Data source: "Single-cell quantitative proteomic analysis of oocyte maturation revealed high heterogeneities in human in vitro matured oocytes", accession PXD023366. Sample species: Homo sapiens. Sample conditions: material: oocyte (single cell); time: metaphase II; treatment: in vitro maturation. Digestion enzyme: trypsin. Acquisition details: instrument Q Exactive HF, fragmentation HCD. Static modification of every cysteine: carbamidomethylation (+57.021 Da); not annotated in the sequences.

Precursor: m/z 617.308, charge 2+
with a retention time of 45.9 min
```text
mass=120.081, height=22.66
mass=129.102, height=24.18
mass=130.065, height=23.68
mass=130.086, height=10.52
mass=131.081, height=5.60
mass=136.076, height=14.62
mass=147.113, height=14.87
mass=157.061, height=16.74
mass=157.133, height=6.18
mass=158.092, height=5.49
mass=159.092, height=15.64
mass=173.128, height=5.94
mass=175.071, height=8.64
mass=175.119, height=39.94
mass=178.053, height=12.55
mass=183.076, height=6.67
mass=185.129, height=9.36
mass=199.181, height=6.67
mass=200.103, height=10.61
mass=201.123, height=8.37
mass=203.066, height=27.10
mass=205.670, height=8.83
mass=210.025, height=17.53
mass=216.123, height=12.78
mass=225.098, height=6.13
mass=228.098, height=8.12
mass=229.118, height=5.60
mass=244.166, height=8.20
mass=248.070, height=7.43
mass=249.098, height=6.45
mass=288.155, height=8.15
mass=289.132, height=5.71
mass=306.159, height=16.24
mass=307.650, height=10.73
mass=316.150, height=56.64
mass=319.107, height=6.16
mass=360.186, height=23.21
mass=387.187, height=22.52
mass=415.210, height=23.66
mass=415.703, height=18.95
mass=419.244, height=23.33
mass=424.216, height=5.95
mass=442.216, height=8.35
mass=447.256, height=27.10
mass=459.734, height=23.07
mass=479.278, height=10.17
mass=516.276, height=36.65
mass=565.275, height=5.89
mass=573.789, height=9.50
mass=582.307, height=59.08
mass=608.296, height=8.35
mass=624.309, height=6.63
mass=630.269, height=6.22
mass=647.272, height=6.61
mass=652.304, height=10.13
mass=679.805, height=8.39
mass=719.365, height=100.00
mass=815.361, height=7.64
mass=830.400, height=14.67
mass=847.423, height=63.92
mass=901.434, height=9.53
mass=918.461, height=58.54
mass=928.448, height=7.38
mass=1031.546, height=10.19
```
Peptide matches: {"SDLAQHYLMR": 0.99}
Modifications: none
Formula: C53H84N16O16S
Cleavages seen: 9 of 9
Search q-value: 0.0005
Protein: T-complex protein 1 subunit gamma (CCT3, P49368)
Position in protein: 297-306
Species: Homo sapiens
Neutral mass: 1232.601 Da
Specificity: one end was not made by the enzyme
Marked peaks:
136.076  immonium Y
157.133  int LA-CO
158.092  y1-NH3
175.071  a2
175.119  y1
185.129  int LA
200.103  int AQ
201.123  int DL-CO
203.066  b2
229.118  int DL
288.155  a3
289.132  y2-NH3
306.159  y2
316.150  b3
360.186  y5++
387.187  b4
415.703  y6-NH3++
419.244  y3
424.216  y6++
459.734  y7++
516.276  y8++
565.275  y4-NH3
573.789  y9++
582.307  y4
608.296  precursor-H2O++
624.309  a6
652.304  b6
719.365  y5
815.361  b7
830.400  y6-NH3
847.423  y6
901.434  y7-NH3
918.461  y7
928.448  b8
1031.546  y8